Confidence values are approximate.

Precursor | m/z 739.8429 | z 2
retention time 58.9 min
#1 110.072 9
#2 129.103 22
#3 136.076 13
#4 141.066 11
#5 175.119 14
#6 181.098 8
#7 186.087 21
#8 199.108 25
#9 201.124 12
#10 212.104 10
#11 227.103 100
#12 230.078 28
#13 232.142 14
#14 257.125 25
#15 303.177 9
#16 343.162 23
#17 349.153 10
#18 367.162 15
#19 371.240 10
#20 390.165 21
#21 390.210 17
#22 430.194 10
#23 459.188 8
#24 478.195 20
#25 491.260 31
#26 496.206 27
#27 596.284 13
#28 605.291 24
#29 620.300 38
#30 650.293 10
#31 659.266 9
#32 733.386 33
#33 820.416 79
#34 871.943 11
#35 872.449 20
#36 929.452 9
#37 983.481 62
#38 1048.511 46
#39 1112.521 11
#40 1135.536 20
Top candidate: [-17.0265]-QGTPEYSLETSAGR
Assignment confidence: 99%
Elemental formula: C62H95N17O25
Calculated mass: 1477.6685 Da
Cleavages seen: 11 of 13
Protein: Homeobox protein Hox-B9 (HOXB9, P17482)
Location: 131-144
Protein's organism: Homo sapiens
Neutral mass: 1477.671 Da
Annotated peaks:
m/z 175.119: y1
m/z 232.142: y2
m/z 303.177: y3
m/z 390.210: y4
m/z 491.260: y5
m/z 620.300: y6
m/z 733.386: y7
m/z 820.416: y8
m/z 983.481: y9
m/z 1112.521: y10
m/z 605.291: y11++
m/z 367.162: b4
m/z 496.206: b5
m/z 659.266: b6
m/z 596.284: y11-H2O++
m/z 349.153: b4-H2O
m/z 478.195: b5-H2O
m/z 141.066: a2
m/z 181.098: int TP-H2O
m/z 199.108: int TP
m/z 201.124: int SL
m/z 227.103: int PE
m/z 390.165: int PEY
m/z 136.076: imm(Y)

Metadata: The sample was prepared from Homo sapiens. The sample: treatment: SP1 motif DNA; method: label-free. Proteolysis was carried out with trypsin. Acquired with HCD fragmentation.